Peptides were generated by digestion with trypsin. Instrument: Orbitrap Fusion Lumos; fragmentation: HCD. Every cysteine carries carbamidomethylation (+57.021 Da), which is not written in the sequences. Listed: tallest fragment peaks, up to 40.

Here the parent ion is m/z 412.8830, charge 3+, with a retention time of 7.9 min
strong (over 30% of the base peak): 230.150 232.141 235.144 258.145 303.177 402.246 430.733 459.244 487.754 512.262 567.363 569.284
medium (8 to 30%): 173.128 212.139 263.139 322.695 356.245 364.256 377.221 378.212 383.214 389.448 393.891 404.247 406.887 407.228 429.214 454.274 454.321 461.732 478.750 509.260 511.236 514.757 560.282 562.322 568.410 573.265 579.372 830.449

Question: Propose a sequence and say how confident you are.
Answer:
1. VYGSGEK[+114.0429]VAGR (99%)

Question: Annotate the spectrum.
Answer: y2 at 232.141, a2 at 235.144, b2 at 263.139, y3 at 303.177, y5(2+) at 322.695, y6-H2O(2+) at 378.212, y4 at 402.246, y8(2+) at 459.244, y9-H2O(2+) at 478.750, y9(2+) at 487.754, y10-H2O(2+) at 560.282, y10(2+) at 569.284, y7 at 830.449

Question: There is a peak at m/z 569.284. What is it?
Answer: What appears at m/z 569.284 is y10(2+), namely the last 10 residues (YGSGEKVAGR), charge 2+.

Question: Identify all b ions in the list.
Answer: b2.

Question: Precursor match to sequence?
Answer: Theoretical m/z = 412.8826, thus error = +1.1 ppm.